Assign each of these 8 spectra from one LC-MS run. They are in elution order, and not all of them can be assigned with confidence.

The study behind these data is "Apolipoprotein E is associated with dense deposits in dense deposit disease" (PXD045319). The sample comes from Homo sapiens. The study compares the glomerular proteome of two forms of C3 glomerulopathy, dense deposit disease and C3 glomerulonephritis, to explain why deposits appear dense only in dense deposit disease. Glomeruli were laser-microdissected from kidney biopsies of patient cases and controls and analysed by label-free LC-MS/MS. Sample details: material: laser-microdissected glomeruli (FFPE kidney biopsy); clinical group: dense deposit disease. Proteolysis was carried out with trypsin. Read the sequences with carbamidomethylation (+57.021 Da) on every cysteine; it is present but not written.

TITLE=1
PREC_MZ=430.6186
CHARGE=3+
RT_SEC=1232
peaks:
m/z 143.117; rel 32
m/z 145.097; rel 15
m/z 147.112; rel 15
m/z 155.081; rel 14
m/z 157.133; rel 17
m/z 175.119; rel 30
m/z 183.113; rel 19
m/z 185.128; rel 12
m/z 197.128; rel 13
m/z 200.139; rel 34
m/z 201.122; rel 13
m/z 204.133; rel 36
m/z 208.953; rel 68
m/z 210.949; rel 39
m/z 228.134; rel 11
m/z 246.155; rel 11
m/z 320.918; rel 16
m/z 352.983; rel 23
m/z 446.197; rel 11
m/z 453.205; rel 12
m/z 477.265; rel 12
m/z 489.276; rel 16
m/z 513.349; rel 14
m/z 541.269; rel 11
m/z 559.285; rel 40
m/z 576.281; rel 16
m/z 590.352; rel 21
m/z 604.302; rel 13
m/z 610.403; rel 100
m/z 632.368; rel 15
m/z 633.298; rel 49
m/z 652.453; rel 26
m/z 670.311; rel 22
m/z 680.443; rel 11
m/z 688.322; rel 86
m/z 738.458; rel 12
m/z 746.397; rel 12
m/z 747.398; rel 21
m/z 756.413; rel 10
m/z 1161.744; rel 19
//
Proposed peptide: AKLK(me)PGAPLRPK
Conf.: 0.35
Ions assigned:
147.112 y1
183.113 b2-NH3
200.139 b2
513.349 y4
610.403 y5
652.453 a7
680.443 b7
738.458 y7

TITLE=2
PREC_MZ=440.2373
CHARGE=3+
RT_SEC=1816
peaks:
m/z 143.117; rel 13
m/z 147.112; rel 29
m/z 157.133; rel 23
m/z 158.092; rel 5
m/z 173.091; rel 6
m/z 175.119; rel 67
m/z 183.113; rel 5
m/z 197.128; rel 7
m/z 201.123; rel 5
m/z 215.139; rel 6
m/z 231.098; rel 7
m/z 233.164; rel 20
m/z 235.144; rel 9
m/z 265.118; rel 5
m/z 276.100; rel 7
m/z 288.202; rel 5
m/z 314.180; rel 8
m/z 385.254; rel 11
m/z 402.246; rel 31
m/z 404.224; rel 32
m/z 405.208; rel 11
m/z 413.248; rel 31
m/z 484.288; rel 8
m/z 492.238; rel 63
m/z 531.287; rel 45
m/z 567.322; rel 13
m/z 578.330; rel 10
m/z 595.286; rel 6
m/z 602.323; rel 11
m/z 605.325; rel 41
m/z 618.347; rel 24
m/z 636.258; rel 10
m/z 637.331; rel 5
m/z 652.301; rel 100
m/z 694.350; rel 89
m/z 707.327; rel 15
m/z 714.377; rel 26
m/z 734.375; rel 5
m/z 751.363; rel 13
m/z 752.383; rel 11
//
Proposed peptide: K(me)GNVATEISTER
Conf.: 0.90
Modifications: methylation on K1
Molecular formula: C54H95N17O21
Error: +0.9 ppm
Cleavages seen: 8 of 11
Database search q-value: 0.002
Source protein: Apolipoprotein B-100 (APOB, P04114)
Organism: Homo sapiens
Order taken from the database: K1-N3, T10-E11
Ions assigned:
158.092 y1-NH3
175.119 y1
183.113 b2-NH3
314.180 b3
385.254 a4
405.208 y3
413.248 b4
484.288 b5
492.238 y4
567.322 b6-H2O
605.325 y5
714.377 b7
734.375 y6

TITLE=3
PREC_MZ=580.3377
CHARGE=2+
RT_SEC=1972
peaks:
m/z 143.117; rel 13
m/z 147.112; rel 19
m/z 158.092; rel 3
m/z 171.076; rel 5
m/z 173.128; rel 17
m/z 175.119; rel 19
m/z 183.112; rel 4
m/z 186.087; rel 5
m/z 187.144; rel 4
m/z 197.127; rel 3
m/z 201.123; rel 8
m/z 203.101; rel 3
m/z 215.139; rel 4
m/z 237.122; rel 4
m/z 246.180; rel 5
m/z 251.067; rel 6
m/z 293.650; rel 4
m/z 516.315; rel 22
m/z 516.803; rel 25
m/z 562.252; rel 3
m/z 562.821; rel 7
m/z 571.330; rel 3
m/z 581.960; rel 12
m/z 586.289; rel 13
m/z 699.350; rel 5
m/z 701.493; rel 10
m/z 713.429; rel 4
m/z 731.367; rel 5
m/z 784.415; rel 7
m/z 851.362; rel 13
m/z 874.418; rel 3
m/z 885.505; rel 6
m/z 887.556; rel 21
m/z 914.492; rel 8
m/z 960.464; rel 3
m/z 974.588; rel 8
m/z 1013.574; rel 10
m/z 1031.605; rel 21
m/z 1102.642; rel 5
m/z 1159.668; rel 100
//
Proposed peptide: GAGSGELK(me)VTVK
Conf.: 0.85
Modifications: methylation on K8
Molecular formula: C50H90N14O17
Error: +0.0 ppm
Cleavages seen: 7 of 11
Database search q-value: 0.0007
Order taken from the database: G5-E6, L7-T10
Ions assigned:
147.112 y1
158.092 a3
186.087 b3
246.180 y2
516.315 y10^2+
571.330 p-H2O^2+
701.493 y6
887.556 y8
914.492 b10
974.588 y9
1013.574 b11
1031.605 y10
1102.642 y11
1159.668 p

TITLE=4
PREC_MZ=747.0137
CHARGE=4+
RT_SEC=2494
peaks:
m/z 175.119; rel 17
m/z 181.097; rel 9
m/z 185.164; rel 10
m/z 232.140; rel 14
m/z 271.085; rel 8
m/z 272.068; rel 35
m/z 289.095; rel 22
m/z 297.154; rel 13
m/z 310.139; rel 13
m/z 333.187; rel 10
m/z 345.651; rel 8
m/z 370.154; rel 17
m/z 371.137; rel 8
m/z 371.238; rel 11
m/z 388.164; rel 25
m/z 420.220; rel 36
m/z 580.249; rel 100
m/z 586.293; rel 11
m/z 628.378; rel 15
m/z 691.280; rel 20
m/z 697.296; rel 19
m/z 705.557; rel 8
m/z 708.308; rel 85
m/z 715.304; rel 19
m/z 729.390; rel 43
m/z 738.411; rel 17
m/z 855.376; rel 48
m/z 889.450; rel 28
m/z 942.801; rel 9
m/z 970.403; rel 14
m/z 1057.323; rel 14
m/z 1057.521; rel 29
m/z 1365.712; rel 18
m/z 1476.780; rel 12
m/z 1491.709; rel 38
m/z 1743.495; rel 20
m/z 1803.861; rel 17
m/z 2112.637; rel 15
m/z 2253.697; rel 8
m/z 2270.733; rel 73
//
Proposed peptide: QCVPTEPCEDAEDDCGNDFQCSTGR plus a calcium ion in place of two protons (+37.947 Da), site not determined
Conf.: 0.90
Source protein: Complement component C9 (C9, P02748)
Organism: Homo sapiens
Ions assigned:
175.119 y1
232.140 y2
271.085 b2-H2O
272.068 b2-NH3
289.095 b2
333.187 y3
345.651 y6-H2O^2+
370.154 b3-H2O
371.137 b3-NH3
388.164 b3
420.220 y4
580.249 y5
691.280 y6-NH3
697.296 b6-H2O
708.308 y6
715.304 b6
855.376 y7
942.801 y16^2+
970.403 y8
2112.637 b18-H2O
2253.697 y19-NH3
2270.733 y19

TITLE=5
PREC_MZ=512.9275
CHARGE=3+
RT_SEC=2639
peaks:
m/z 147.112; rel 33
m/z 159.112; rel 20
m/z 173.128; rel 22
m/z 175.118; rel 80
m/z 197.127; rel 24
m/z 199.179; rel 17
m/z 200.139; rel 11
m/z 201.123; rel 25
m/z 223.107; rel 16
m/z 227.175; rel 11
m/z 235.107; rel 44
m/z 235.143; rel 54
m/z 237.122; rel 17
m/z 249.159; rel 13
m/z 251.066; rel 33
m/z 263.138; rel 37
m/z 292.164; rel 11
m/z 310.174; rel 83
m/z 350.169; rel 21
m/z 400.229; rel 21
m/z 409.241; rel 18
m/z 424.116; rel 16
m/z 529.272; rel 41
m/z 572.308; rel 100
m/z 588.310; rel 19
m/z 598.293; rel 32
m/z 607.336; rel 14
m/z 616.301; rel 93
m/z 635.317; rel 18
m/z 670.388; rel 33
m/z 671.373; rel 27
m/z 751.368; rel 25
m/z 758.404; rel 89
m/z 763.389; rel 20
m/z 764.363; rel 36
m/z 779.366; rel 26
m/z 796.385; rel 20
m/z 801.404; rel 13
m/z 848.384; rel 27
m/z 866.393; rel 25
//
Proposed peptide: SRK(fo)ESYSVYVYK
Conf.: 0.85
Modifications: formylation on K3
Molecular formula: C70H105N17O22
Error: -0.9 ppm
Cleavages seen: 9 of 11
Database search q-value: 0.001
Order taken from the database: S1-K3
Ions assigned:
147.112 y1
235.143 int. VY-CO
263.138 int. VY
292.164 y2-H2O
310.174 y2
350.169 int. YSV
400.229 b3
409.241 y3
529.272 b4
572.308 y4
588.310 a5
598.293 b5-H2O
616.301 b5
671.373 y5
751.368 a6
758.404 y6
779.366 b6
848.384 b7-H2O
866.393 b7

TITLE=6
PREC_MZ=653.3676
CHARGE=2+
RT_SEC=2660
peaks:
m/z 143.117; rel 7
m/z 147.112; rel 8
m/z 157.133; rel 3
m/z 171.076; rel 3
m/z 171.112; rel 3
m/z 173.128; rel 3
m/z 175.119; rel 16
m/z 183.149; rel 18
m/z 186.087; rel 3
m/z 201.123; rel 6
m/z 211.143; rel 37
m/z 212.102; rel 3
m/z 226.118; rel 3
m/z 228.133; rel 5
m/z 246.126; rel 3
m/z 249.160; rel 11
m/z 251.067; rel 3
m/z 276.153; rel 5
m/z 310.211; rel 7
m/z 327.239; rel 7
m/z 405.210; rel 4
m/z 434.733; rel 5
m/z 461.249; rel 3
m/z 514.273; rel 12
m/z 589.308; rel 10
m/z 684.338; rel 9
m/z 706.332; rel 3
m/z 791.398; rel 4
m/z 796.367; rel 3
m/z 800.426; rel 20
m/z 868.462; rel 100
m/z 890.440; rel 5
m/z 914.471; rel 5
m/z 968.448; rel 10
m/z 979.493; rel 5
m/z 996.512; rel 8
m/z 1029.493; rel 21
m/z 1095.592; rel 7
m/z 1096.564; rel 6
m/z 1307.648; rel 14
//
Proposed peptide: (+26)-IAVQPGTVGPQGR
Conf.: 0.35
Ions assigned:
143.117 int. AV-CO
171.112 int. AV
173.128 int. TV-CO
175.119 y1
183.149 a2
186.087 int. QG
201.123 int. TV
211.143 b2
226.118 int. QP
228.133 int. VQ
310.211 b3
434.733 y9^2+
514.273 y5
868.462 y9
979.493 y10-NH3
996.512 y10
1095.592 y11

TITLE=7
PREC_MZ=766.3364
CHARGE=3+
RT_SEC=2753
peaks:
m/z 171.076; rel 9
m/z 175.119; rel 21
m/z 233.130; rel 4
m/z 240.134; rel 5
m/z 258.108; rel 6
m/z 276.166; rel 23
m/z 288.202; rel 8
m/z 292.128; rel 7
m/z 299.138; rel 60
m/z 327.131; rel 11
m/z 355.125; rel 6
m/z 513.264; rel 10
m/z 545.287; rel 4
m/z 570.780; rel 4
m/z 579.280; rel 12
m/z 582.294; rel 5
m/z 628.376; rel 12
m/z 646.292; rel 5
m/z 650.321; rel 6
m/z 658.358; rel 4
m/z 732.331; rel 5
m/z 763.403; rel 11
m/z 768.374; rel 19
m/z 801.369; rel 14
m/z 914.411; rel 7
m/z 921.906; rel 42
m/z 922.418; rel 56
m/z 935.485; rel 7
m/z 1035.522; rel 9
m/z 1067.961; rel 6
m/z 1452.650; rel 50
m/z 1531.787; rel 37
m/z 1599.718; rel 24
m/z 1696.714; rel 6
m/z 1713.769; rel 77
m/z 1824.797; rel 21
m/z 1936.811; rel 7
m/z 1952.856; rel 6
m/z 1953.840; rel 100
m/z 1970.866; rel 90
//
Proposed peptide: YYQENFCEQICSK(me)QETR
Conf.: 0.70
Not ruled out: YYQENFCEQICSKQE(me)TR 0.15
Localization is not certain.
Source protein: Complement component C6 (C6, P13671)
Organism: Homo sapiens
Ions assigned (first sequence):
175.119 y1
258.108 int. QE
276.166 y2
292.128 int. YQ
299.138 a2
327.131 b2
582.294 y9^2+
921.906 y14^2+
1035.522 y8
1452.650 y11
1599.718 y12
1713.769 y13
1824.797 y14-H2O
1952.856 y15-H2O
1953.840 y15-NH3
1970.866 y15

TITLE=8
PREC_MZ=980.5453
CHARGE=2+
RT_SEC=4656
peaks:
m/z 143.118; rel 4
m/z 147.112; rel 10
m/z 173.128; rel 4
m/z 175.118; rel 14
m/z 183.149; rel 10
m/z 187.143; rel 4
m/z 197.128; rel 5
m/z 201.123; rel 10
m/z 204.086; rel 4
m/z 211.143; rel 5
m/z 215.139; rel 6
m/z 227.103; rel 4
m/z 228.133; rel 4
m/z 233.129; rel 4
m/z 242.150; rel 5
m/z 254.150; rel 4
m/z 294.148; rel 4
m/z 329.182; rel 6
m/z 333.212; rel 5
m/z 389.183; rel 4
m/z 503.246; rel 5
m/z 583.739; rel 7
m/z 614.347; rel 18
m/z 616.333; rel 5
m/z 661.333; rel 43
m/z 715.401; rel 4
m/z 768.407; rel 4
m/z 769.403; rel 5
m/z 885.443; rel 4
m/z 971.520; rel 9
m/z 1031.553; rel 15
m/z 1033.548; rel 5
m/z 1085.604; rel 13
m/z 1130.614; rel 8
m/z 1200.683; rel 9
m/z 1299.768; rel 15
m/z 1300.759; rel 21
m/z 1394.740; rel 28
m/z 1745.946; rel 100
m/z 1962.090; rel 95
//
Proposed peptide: LTPLYELVKE(me)VPCASVK
Conf.: 0.50
Not ruled out: LTPLYELVK(me)EVPCASVK 0.40
Localization is not certain.
Source protein: Complement component C7 (C7, P10643)
Organism: Homo sapiens
Ions assigned (first sequence):
147.112 y1
183.149 int. PL-CO
187.143 a2
197.128 b2-H2O
211.143 int. PL
215.139 b2
333.212 y3
503.246 int. PLYE
616.333 int. PLYEL
661.333 y6
715.401 int. PLYELV
768.407 y13^2+
885.443 y8-H2O
1031.553 y9
1130.614 y10
1200.683 b10
1745.946 y15